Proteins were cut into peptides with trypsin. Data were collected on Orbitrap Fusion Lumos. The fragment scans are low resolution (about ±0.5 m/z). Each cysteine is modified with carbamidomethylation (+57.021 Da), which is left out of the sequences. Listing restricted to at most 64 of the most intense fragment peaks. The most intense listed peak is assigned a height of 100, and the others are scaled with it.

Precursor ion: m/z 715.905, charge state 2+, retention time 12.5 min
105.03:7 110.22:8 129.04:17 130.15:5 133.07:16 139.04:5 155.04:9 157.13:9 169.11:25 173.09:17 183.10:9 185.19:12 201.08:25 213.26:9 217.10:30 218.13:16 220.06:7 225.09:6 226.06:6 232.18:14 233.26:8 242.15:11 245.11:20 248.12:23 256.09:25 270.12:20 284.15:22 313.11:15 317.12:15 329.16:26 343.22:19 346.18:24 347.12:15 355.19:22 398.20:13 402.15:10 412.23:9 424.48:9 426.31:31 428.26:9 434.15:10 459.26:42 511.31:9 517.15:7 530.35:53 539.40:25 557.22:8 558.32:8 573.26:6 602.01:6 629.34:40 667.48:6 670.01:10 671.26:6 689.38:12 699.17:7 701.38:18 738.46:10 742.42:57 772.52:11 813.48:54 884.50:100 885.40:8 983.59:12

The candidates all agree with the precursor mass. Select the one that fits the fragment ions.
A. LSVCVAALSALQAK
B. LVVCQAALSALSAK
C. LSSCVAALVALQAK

Pick C, LSSCVAALVALQAK. Matches (b and y ions) = 6 for A, 5 for B and 11 for C.

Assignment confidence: 0.99
Peak assignments:
884.50,y9
742.42,y7
813.48,y8
530.35,y5
459.26,y4
629.34,y6
329.16,y3-17
201.08,b2
346.18,y3
270.12,b3-18
129.04,y1-18
173.09,a2
218.13,y2
689.38,b7
983.59,y10
183.10,b2-18
885.40,y9 M+1